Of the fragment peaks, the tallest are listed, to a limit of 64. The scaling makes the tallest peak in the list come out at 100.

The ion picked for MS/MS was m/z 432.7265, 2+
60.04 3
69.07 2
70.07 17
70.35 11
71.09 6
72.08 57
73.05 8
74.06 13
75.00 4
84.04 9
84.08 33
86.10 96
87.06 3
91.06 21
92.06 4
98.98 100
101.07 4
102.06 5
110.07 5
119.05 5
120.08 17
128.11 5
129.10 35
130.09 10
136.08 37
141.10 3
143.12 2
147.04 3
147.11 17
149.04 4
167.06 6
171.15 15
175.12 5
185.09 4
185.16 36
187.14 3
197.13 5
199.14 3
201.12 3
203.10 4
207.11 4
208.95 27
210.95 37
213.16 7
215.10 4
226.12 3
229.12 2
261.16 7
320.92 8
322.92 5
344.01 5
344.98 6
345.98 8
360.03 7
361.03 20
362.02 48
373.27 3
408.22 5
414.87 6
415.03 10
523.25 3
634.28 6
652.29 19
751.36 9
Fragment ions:
- 147.11: y(1) +K
- 261.16: y(2) +N
- 408.22: y(3) +F
- 523.25: y(4) +D
- 652.29: y(5) +E
- 751.36: y(6) +V
- 213.16: b(2) +IV
- 129.10: y(1)-H2O
- 130.09: y(1)-NH3
- 634.28: y(5)-H2O
- 185.16: a(2)
- 72.08: Imm-V
- 84.04: Imm-E-H2O
- 84.08: Imm-K-NH3
- 86.10: Imm-L/I
- 87.06: Imm-N
- 102.06: Imm-E
- 120.08: Imm-F
Assignment: IVEDFNK, 99%
Modifications: none
Monoisotopic mass: 863.4389 Da
Mass error: -0.5 ppm
Share of listed intensity explained: 42%
Cleavages seen: 6 of 6
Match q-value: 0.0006
Species: Flavobacterium johnsoniae
Precursor neutral mass: 863.438 Da
Residues the ladder does not order: none

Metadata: Source species: Flavobacterium johnsoniae. Sample details: strain: CJ1827 (streptomycin-resistant derivative of ATCC 17061); material: cell lysate; medium: Casitone Yeast Extract (CYE); extract: anti-GFP co-immunoprecipitation after DSSO cross-linking. Proteolytic enzyme: trypsin. The measurements were made on Q Exactive Plus. Charge deconvolution was applied to those fragments whose charge was readable.